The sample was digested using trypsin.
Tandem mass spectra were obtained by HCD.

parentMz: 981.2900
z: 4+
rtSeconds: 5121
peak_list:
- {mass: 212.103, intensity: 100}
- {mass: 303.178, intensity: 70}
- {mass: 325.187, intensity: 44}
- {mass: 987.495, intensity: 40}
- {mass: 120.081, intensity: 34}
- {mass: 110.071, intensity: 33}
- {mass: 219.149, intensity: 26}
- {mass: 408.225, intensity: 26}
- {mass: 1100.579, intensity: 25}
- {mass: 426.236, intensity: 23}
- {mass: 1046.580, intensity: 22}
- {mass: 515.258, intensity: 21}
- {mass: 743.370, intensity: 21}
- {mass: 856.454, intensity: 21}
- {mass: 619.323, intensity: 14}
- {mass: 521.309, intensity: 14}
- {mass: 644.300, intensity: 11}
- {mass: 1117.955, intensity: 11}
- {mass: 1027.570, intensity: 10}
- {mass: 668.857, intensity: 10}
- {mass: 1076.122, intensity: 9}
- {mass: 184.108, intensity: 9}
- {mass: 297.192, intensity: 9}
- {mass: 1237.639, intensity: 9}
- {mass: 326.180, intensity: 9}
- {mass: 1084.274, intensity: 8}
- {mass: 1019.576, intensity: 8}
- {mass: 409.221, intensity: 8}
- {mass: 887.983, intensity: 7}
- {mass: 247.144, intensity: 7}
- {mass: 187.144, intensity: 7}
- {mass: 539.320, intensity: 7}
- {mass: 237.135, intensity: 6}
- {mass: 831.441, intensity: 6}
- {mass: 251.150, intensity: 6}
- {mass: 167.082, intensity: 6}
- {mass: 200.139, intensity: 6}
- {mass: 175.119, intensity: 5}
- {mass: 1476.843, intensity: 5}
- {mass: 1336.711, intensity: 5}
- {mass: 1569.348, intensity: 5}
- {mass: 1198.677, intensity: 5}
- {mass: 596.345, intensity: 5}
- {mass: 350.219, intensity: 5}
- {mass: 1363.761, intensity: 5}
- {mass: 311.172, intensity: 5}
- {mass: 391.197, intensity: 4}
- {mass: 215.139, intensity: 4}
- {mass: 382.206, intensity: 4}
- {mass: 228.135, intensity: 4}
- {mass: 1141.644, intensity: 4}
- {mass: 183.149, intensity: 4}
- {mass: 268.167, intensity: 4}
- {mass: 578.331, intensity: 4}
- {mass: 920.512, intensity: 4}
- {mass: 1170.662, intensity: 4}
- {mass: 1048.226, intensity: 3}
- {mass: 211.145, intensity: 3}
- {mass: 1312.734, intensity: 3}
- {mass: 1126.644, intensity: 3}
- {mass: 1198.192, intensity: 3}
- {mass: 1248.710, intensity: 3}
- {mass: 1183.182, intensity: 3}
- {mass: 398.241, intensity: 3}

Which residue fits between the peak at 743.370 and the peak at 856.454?
The gap is 113.084, which matches leucine or isoleucine (L/I), residue mass 113.084.

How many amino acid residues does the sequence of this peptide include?
35 amino acid residues.

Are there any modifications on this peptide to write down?
No, none.

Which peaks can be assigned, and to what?
y1 +R at 175.119, y2 +Q at 303.178, y4 +PD at 515.258, y5 +E at 644.300, y6 +V at 743.370, y7 +I at 856.454, y8 +M at 987.495, y9 +L at 1100.579, y10 +H at 1237.639, y10++ at 619.323, y11 +V at 1336.711, y11++ at 668.857, y14++ +PLD at 831.441, y15++ +L at 887.983, y27+++ at 1027.570, y28++ +G at 1569.348, y28+++ at 1046.580, y29+++ +I at 1084.274, y30+++ +T at 1117.955, b2 +FV at 247.144, b22-H2O++ at 1170.662, a2 at 219.149, int(PL-CO) at 183.149, int(PN-CO) at 184.108, int(IT-CO) at 187.144, int(NI-CO) at 200.139, int(PL) at 211.145, int(PN) at 212.103, int(IT) at 215.139, int(NI) at 228.135, int(VH) at 237.135, int(HL) at 251.150, int(IGP) at 268.167, int(VPN) at 311.172, int(PNI) at 325.187, int(VHL) at 350.219, int(PNIT) at 426.236, int(PNITI) at 539.320, int(PNITIG) at 596.345, Imm-H at 110.071, Imm-F at 120.081

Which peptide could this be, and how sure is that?
FVPNITIGPLVVDSLRPITDLPLDVHLMIVEPDQR (prob. 99%)

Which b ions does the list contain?
b2.

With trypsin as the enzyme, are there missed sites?
No missed sites.